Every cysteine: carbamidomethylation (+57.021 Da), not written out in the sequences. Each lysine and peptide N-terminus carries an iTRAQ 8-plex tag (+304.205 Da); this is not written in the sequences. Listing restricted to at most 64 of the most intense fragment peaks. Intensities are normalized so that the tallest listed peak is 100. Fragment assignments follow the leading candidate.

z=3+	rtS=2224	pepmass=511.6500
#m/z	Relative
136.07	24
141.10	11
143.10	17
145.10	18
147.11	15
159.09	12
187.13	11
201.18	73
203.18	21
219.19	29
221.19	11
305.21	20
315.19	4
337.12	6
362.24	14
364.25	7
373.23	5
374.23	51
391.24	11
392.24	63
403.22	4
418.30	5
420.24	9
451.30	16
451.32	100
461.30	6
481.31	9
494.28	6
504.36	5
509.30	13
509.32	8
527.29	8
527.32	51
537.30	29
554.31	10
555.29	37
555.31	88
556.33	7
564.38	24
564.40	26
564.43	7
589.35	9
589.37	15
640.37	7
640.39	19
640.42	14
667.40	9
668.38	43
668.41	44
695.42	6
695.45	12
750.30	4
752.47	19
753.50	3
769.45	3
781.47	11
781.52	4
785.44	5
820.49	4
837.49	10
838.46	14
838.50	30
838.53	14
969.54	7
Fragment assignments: 136.07 imm(Y); 305.21 whole tag; 364.25 a1; 392.24 b1; 451.32 y1; 481.31 y6-17^2+; 527.32 a2; 537.30 b2-18; 555.31 b2; 564.40 y2; 640.39 a3; 668.38 b3; 695.45 y3; 752.47 y4; 781.47 b4; 820.49 b5-18; 838.50 b5; 969.54 b6
Candidates: {"SYILGMIK": "99%"}
Modified residues: only the fixed ones
Chemical formula: C57[13C]14H121N15[15N]2O17S
Theoretical neutral mass: 1531.9257 Da
Precursor error: +1.6 ppm
Explained intensity: 47%
Cleavages seen: 7 of 7
Order not shown by the fragments: none

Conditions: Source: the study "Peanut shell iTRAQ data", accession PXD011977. Biological source: Arachis hypogaea. Sample conditions: run type: fraction series; material: shell; extract: high-pH reversed-phase peptide fraction; itraq channels: mixed treatment conditions. Protein digestion was performed with trypsin. Instrument for these spectra: TripleTOF 5600.